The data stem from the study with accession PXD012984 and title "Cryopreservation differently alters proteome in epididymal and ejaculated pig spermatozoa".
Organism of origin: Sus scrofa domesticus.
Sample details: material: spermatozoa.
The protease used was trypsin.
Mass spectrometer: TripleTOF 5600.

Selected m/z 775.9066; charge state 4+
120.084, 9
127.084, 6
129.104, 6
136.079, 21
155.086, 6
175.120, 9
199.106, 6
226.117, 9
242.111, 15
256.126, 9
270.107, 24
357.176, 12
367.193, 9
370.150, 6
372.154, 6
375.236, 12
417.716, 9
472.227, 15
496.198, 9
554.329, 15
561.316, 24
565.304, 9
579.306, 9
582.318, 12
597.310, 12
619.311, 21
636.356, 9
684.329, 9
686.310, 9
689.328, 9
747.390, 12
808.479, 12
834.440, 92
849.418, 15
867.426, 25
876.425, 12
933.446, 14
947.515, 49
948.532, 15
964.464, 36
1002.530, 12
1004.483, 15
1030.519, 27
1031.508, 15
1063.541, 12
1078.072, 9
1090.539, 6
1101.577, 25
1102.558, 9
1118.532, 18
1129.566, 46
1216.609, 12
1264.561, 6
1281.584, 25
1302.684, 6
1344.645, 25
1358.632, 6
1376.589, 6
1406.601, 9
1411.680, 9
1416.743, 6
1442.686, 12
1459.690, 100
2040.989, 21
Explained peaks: 199.106 internal PT; 256.126 internal GPT; 357.176 internal DQL; 417.716 y8 2+; 579.306 y5; 582.318 internal PKDQL; 619.311 b5; 834.440 y8; 849.418 b7-H2O; 867.426 b7; 947.515 y9; 964.464 b16 2+; 1030.519 b8; 1129.566 b9; 1216.609 b10; 1344.645 b11; 1442.686 b12-NH3; 1459.690 b12; 2040.989 b17
Ranking:
  AYLRDFTYVSQDPKDQLLLGPTYATPK (confidence 0.90)
Mods: none | Formula: C143H218N34O43 | Mass error: +1.8 ppm | Intensity explained: 51% | Backbone bonds with an ion: 12 of 26 | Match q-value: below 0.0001 | Measured neutral mass: 3099.597 Da